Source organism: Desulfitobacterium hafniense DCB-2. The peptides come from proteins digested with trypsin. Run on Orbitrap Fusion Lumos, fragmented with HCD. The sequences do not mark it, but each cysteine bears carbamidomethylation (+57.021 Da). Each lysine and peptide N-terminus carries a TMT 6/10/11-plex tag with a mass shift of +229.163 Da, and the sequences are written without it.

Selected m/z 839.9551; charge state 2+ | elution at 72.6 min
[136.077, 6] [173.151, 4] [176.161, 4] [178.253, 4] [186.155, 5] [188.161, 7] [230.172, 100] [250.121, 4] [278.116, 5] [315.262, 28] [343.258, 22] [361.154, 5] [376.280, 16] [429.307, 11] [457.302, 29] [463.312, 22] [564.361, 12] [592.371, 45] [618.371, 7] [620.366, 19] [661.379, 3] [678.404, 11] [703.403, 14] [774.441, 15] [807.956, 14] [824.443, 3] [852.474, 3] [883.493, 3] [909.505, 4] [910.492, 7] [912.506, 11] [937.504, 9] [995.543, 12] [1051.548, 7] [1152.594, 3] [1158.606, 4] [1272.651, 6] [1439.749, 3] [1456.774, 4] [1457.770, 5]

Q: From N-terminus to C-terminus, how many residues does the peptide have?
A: Residues: 10.

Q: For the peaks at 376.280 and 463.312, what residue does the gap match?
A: Delta = 87.032; match: serine (S) (residue mass 87.032).

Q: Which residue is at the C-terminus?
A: Lysine [K].

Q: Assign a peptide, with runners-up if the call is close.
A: INYM(ox)AYNTSK, 0.99

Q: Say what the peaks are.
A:
m/z 230.172: intact tag
m/z 592.371: a_3
m/z 457.302: b_2
m/z 315.262: a_1
m/z 463.312: y_2
m/z 343.258: b_1
m/z 620.366: b_3
m/z 376.280: y_1
m/z 774.441: b_5-CH4SO
m/z 807.956: prec-CH4SO^2
m/z 703.403: b_4-CH4SO
m/z 995.543: y_7-CH4SO
m/z 564.361: y_3
m/z 912.506: y_6
m/z 678.404: y_4
m/z 429.307: a_2
m/z 937.504: b_6-CH4SO
m/z 1051.548: b_7-CH4SO
m/z 1272.651: y_9-CH4SO
m/z 136.077: Imm-Y
m/z 278.116: int. NY
m/z 1158.606: y_8-CH4SO
m/z 250.121: int. NY-CO
m/z 661.379: y_4-NH3
m/z 824.443: y_5-NH3
m/z 1152.594: b_8-CH4SO

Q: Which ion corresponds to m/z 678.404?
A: Ion: y_4. m/z: 678.404. Corresponds to the last 4 residues (NTSK), charge 1+.

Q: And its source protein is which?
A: 4-phytase (Dhaf_0453, B8G1Z7), residues 288 to 297.